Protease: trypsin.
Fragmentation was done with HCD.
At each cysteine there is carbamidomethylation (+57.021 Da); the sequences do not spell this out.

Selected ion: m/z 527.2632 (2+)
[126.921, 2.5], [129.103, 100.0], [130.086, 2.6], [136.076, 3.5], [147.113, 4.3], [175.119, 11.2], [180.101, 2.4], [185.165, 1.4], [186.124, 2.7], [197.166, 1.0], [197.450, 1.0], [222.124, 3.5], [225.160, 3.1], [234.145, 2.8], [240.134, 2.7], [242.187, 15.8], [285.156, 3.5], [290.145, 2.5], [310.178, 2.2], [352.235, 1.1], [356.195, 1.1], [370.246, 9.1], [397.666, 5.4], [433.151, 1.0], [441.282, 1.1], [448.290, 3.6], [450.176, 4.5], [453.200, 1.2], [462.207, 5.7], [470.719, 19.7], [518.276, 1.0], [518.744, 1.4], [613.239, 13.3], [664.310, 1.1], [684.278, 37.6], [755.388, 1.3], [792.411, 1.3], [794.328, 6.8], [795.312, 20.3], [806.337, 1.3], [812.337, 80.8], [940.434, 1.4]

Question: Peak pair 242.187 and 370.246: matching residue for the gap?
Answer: Observed 128.059, residue mass 128.059, matched to glutamine (Q).

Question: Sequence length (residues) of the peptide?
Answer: 8 residues long.

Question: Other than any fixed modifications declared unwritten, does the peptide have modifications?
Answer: No.

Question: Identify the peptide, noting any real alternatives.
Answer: LKQAYCDR (prob. 99%)

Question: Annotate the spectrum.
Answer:
175.119 y1
290.145 y2
450.176 y3
613.239 y4
684.278 y5
812.337 y6
940.434 y7
470.719 y7++
242.187 b2
370.246 b3
441.282 b4
433.151 y3-NH3
794.328 y6-H2O
795.312 y6-NH3
397.666 y6-H2O++
462.207 y7-NH3++
225.160 b2-NH3
352.235 b3-H2O
518.744 parent-NH3++
136.076 Y immonium

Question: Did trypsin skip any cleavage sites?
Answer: The number of missed sites is 1: after K2.

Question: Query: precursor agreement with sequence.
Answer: Since the calculated m/z is 527.2609, the error works out to +4.3 ppm.

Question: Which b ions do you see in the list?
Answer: b2, b3 and b4.

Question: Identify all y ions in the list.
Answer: y1, y2, y3, y4, y5, y6 and y7.